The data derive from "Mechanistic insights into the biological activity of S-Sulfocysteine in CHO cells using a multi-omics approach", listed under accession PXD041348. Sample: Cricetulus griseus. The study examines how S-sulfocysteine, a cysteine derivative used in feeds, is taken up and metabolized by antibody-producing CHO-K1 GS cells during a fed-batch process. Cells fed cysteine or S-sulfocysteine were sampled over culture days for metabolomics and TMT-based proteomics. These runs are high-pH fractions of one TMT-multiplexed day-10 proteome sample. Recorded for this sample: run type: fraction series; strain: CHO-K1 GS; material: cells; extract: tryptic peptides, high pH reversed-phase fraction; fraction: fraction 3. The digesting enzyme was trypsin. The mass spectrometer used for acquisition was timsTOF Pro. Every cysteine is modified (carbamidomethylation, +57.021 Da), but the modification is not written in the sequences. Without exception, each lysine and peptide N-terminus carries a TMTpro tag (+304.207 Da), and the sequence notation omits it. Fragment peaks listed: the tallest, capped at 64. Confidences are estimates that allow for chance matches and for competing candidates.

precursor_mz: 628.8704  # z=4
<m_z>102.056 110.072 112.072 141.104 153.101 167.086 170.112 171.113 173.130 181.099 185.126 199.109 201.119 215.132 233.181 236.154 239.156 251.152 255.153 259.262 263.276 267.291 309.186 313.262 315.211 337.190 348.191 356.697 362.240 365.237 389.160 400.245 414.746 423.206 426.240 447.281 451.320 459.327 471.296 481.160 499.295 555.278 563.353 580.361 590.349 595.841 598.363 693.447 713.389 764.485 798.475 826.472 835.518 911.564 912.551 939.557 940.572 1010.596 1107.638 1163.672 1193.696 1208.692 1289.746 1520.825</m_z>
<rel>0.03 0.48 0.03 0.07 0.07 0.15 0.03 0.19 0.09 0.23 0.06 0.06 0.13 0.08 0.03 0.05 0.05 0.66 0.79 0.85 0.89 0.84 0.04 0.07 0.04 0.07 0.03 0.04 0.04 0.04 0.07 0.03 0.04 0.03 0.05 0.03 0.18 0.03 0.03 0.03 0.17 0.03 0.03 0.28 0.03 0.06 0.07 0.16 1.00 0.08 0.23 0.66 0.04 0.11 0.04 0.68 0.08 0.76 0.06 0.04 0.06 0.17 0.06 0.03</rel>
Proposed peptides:
- GHVDILAPTVQELAALEK - 0.99
Modified residues: only the fixed ones; Elemental formula: C101[13C]14H192N24[15N]4O33; Neutral mass: 2511.452 Da; Order not shown by the fragments: V10-L13
Explained peaks:
* 451.320 = y1
* 580.361 = y2
* 693.447 = y3
* 764.485 = y4
* 835.518 = y5
* 362.240 = b1
* 499.295 = b2
* 598.363 = b3
* 713.389 = b4
* 826.472 = b5
* 939.557 = b6
* 1010.596 = b7
* 1107.638 = b8
* 1208.692 = b9
* 348.191 = b4-H2O²⁺
* 595.841 = b9-H2O²⁺
* 1289.746 = b10-H2O
* 471.296 = a2
* 798.475 = a5
* 911.564 = a6
* 171.113 = PT-CO internal
* 181.099 = PT-H2O internal
* 199.109 = PT internal
* 555.278 = PTVQE internal
* 102.056 = imm. E
* 110.072 = imm. H